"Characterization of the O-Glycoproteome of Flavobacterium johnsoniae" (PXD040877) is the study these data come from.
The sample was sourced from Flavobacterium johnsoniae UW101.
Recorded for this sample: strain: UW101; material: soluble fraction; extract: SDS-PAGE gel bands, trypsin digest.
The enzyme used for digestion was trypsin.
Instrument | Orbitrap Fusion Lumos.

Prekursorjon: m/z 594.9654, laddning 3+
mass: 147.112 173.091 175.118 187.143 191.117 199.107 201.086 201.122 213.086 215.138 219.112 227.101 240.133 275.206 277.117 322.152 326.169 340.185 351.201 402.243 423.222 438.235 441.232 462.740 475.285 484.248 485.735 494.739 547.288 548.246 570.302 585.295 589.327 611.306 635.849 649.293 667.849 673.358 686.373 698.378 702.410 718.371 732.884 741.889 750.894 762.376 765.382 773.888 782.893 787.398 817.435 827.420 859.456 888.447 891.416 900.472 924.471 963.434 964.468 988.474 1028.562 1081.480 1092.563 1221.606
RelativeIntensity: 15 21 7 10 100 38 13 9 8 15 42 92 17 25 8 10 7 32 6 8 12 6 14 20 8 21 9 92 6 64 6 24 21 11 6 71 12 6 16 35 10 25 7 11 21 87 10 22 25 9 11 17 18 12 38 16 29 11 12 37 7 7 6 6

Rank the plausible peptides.
AFETLEKM[Oxidation]DINAEKK
Confidence in the match: 0.99
Not ruled out: nothing close

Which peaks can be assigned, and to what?
| m/z | ion |
|---|---|
| 147.112 | y1 |
| 191.117 | a2 |
| 219.112 | b2 |
| 275.206 | y2 |
| 475.285 | y4 |
| 589.327 | y5 |
| 611.306 | y10²⁺ |
| 635.849 | y11-CH4SO²⁺ |
| 667.849 | y11²⁺ |
| 686.373 | y12-CH4SO²⁺ |
| 702.410 | y6 |
| 718.371 | y12²⁺ |
| 750.894 | y13-CH4SO²⁺ |
| 773.888 | y13-H2O²⁺ |
| 782.893 | y13²⁺ |
| 817.435 | y7 |
| 900.472 | y8-CH4SO |
| 964.468 | y8 |
| 1028.562 | y9-CH4SO |
| 1081.480 | b9 |
| 1092.563 | y9 |
| 1221.606 | y10 |
Probably co-isolated: AEPEITPEM[Oxidation]R (2+, m/z 594.78): y1 175.118, b2 201.086, y2 322.152, y4 548.246, y5 649.293, y6 762.376, y7 891.416, y8 988.474